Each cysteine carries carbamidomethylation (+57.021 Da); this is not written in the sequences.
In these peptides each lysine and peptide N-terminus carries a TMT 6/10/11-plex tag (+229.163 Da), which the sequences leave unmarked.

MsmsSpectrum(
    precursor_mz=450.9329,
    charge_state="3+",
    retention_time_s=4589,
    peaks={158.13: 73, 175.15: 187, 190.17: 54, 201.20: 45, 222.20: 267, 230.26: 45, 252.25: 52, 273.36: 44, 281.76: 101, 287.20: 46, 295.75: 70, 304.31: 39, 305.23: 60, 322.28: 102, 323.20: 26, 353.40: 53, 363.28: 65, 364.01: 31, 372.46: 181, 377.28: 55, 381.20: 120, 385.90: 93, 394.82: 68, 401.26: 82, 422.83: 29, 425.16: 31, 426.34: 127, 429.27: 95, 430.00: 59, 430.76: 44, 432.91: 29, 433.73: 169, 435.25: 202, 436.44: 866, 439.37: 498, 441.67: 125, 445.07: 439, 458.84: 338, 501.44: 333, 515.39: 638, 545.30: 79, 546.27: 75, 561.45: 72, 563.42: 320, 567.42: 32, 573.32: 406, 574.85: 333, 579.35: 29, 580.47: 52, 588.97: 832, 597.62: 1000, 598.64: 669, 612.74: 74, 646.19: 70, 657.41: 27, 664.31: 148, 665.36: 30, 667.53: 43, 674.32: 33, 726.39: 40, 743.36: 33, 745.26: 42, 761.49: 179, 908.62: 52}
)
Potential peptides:
* GRFPTQIFR [very high, 99%]
Mods: only the fixed ones | Chemical formula: C60[13C]4H100N17[15N]O14 | Precursor error: -0.2 ppm | Cleavages seen: 8 of 8 | Protein: Uncharacterized protein (PAPYR_4716, A0ABQ8UPZ4) | Species: Paratrimastix pyriformis | Observed mass: 1349.777 Da
Marked peaks: 158.13 y1-NH3; 175.15 y1; 222.20 b2(2+); 287.20 b1; 305.23 y2-NH3; 322.28 y2; 372.46 y6-H2O(2+); 381.20 y6(2+); 385.90 b5-H2O(2+); 394.82 b5(2+); 426.34 b2-NH3; 435.25 y3; 445.07 precursor-H2O(3+); 458.84 b6(2+); 515.39 b7(2+); 563.42 y4; 588.97 b8(2+); 664.31 y5; 665.36 y5 M+1; 761.49 y6; 908.62 y7

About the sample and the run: Material from Paratrimastix pyriformis was analysed. Recorded for this sample: material: cells; tmt channels: differential centrifugation subcellular fractions (LOPIT). Proteins were cut into peptides with trypsin. How were the spectra acquired? On Orbitrap Fusion, using CID. Fragment m/z values are accurate only to about 0.5.